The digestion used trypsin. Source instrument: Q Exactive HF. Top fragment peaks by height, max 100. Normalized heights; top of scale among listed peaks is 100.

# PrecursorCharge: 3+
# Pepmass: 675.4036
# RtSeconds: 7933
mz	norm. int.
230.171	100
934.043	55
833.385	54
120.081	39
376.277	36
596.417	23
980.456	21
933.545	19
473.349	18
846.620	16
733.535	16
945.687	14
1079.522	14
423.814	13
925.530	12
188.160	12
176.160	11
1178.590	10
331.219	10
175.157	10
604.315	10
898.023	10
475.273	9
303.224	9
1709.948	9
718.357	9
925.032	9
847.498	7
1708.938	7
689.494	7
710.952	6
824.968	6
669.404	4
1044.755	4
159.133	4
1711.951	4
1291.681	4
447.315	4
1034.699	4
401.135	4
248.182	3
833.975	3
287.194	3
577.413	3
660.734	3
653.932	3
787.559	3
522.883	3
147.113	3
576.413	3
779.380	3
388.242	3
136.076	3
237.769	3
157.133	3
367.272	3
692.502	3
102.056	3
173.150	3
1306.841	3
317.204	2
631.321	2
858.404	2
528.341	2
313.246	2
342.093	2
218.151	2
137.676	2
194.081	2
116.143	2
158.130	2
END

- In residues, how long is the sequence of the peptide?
  12 residues in total.

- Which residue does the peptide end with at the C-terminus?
  The residue is lysine (K).

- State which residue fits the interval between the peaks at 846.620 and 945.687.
  The spacing of 99.067 matches valine (V), whose residue mass is 99.068.

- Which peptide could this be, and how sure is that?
  - (+229.16)-TGSENDFVVLK(+229.16)K(+229.16)	very high, 99%

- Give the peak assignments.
  230.171  cleaved tag
833.385  b_6
120.081  imm. F
376.277  y_1
596.417  y_6(2+)
980.456  b_7
473.349  y_4(2+)
846.620  y_3
733.535  y_2
945.687  y_4
1079.522  b_8
423.814  y_3(2+)
1178.590  b_9
331.219  b_1
604.315  b_4
475.273  b_3
303.224  a_1
718.357  b_5
847.498  y_11(2+)
710.952  y_8(2+)
824.968  b_11(2+)
669.404  p-H2O(3+)
1044.755  y_5
1291.681  b_10
653.932  y_7(2+)
522.883  y_5(2+)
388.242  b_2
367.272  y_2(2+)
102.056  imm. E

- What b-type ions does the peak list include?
  b1, b2, b3, b4, b5, b6, b7, b8, b9, b10 and b11.

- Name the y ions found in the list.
  y1, y2, y3, y4, y5, y6, y7, y8 and y11.